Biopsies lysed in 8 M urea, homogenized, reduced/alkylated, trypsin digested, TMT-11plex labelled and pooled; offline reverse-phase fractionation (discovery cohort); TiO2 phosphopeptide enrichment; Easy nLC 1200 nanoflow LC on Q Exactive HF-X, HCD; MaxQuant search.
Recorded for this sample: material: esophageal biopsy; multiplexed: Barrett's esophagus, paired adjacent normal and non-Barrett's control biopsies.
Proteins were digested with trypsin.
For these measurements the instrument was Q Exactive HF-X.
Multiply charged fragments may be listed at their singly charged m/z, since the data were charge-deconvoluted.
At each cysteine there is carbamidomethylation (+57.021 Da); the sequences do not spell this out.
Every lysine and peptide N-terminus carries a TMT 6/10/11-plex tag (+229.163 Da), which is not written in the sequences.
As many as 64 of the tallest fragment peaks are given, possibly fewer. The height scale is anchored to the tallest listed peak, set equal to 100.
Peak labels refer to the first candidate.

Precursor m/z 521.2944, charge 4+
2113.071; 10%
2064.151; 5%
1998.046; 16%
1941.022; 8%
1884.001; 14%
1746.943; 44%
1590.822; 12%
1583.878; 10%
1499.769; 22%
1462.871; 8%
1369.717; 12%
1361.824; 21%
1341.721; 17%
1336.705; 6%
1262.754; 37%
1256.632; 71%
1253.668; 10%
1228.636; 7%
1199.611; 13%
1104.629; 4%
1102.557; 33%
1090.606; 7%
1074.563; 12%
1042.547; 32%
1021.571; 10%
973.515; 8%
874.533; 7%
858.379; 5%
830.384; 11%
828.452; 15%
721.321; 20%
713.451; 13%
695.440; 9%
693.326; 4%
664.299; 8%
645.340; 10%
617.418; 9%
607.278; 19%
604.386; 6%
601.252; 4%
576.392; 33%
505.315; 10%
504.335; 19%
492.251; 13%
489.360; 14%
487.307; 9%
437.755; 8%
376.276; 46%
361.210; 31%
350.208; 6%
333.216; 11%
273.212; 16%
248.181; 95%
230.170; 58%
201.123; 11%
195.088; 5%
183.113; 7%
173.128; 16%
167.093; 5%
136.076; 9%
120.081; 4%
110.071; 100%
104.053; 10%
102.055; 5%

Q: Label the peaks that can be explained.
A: imm H = 110.07, b9 = 1256.63, cleaved tag = 230.17, y1 = 376.28, b7 = 1102.56, y3 = 576.39, a10 = 1341.72, y2 = 489.36, y4 = 713.45, b8 = 1199.61, b10 = 1369.72, a7 = 1074.56, y4-H2O = 695.44, b6 = 973.52, a9 = 1228.64, imm E = 102.06

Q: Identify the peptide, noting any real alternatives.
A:
1. TREVEEEPGIHSLK: 0.99